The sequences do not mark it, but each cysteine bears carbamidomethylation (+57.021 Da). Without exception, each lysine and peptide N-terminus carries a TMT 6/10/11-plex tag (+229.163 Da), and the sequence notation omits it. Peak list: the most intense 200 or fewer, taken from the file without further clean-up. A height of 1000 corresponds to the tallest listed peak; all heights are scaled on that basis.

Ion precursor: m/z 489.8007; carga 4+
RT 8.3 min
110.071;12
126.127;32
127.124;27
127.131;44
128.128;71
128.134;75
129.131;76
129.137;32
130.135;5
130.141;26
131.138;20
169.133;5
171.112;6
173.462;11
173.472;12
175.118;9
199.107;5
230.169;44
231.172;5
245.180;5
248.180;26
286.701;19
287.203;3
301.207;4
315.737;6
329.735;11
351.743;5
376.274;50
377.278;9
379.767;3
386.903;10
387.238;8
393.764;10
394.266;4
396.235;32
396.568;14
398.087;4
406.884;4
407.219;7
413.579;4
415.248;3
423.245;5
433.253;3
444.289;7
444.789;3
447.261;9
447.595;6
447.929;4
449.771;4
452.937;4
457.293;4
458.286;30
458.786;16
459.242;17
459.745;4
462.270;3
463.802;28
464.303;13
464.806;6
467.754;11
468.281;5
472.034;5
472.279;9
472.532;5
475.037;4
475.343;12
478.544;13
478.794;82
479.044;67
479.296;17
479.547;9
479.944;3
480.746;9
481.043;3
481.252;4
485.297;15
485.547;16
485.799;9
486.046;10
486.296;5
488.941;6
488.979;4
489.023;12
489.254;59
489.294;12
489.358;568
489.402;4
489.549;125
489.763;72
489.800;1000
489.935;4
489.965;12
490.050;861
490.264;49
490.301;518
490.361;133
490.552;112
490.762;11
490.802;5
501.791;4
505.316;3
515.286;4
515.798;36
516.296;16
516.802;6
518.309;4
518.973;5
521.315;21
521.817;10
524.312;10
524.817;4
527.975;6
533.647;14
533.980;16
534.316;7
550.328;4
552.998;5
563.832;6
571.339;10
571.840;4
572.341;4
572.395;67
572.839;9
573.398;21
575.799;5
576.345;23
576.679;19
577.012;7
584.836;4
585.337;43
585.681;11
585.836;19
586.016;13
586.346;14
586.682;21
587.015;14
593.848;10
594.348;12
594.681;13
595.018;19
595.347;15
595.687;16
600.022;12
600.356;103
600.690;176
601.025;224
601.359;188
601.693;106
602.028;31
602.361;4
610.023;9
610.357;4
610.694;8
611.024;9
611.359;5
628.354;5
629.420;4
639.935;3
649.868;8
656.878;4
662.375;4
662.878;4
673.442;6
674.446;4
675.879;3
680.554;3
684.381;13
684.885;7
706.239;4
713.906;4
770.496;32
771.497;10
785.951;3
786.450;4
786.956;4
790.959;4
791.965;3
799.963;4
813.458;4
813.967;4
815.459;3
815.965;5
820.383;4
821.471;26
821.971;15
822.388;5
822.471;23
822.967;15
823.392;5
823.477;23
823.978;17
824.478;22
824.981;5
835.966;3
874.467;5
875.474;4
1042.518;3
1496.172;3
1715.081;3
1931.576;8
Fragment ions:
* 489.800 = p++++
* 490.050 = p++++ isotope
* 490.301 = p++++ 2nd isotope
* 490.552 = p++++ 3rd isotope
* 129.131 = reporter
* 128.134 = reporter
* 128.128 = reporter
* 572.395 = y(3)
* 376.274 = y(1)
* 230.169 = cleaved tag
* 127.131 = reporter
* 585.337 = b(6)-NH3++
* 515.798 = b(5)++
* 129.137 = reporter
* 396.235 = b(6)+++
* 770.496 = y(5)
* 126.127 = reporter
* 458.286 = b(4)++
* 463.802 = y(6)++
* 127.124 = reporter
* 130.141 = reporter
* 573.398 = y(3) isotope
* 521.315 = y(7)++
* 131.138 = reporter
* 585.836 = b(6)-NH3++ isotope
* 286.701 = y(3)++
* 516.296 = b(5)++ isotope
* 458.786 = b(4)++ isotope
* 485.547 = p-NH3++++
* 485.297 = p-H2O++++
* 396.568 = b(6)+++ isotope
* 464.303 = y(6)++ isotope
* 684.381 = b(8)-NH3++
* 594.348 = b(6)++ isotope
* 475.343 = y(2)
* 329.735 = b(2)++
* 771.497 = y(5) isotope
* 521.817 = y(7)++ isotope
* 593.848 = b(6)++
* 486.046 = p-NH3++++ 2nd isotope
* 393.764 = b(3)++
* 377.278 = y(1) isotope
* 485.799 = p-NH3++++ isotope
* 649.868 = y(9)++
* 684.885 = b(8)-NH3++ isotope
* 673.442 = y(4)
* 464.806 = y(6)++ 2nd isotope
* 516.802 = b(5)++ 2nd isotope
* 231.172 = cleaved tag isotope
* 486.296 = p-NH3++++ 3rd isotope
* 130.135 = reporter
* 790.959 = b(10)++
* 394.266 = b(3)++ isotope
* 449.771 = b(4)-NH3++
* 301.207 = b(1)
* 674.446 = y(4) isotope
* 462.270 = b(8)+++
* 287.203 = y(3)++ isotope
Putative peptide: AKQEDRPTPVK
Probability: 0.99
Next best: none
Modified residues: only the fixed ones | Precursor mass error: -1.8 ppm | Explained intensity: 55% | From protein: Putative actin binding protein (CTHT_0059400, G0SER2) | Taxon: Chaetomium thermophilum | Measured neutral mass: 1955.174 Da | Order not shown by the fragments: none

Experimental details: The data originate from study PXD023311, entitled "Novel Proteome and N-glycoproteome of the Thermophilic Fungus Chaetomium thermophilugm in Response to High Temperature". Species: Thermochaetoides thermophila. The sample: strain: CGMCC 3.17990; material: mycelium; medium: CCM medium; time: 3 days growth; temperature: 30, 50 and 55 °C mixed in one TMT set; fraction: 8. The proteins were cleaved with trypsin. Run on Q Exactive Plus, fragmented with HCD.